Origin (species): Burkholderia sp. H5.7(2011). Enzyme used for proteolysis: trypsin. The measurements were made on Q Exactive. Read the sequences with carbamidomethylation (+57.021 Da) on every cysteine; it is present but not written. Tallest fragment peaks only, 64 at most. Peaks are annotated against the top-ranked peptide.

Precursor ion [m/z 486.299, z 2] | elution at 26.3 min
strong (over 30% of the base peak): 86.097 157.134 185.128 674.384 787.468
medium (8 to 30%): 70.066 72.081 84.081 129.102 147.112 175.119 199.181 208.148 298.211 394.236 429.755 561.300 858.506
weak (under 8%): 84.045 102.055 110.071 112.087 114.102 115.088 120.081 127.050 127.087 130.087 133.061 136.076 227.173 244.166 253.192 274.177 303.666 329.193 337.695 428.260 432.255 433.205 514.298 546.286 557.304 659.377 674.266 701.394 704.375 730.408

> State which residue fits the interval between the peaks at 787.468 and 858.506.
The residue mass of alanine (A) is 71.037, which matches the gap of 71.038.

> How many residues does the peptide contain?
Length: 8 residues.

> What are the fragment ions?
m/z 147.112: y1 +K
m/z 432.255: y3 +RE
m/z 561.300: y4 +E
m/z 674.384: y5 +I
m/z 337.695: y5^2+
m/z 787.468: y6 +L
m/z 394.236: y6^2+
m/z 858.506: y7 +A
m/z 429.755: y7^2+
m/z 185.128: b2 +LA
m/z 298.211: b3 +L
m/z 129.102: y1-H2O
m/z 130.087: y1-NH3
m/z 157.134: a2
m/z 84.045: imm. E-H2O
m/z 84.081: imm. K-NH3
m/z 86.097: imm. L/I
m/z 102.055: imm. E
m/z 112.087: imm. R-NH3

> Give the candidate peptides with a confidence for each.
LALIEREK
ID confidence: high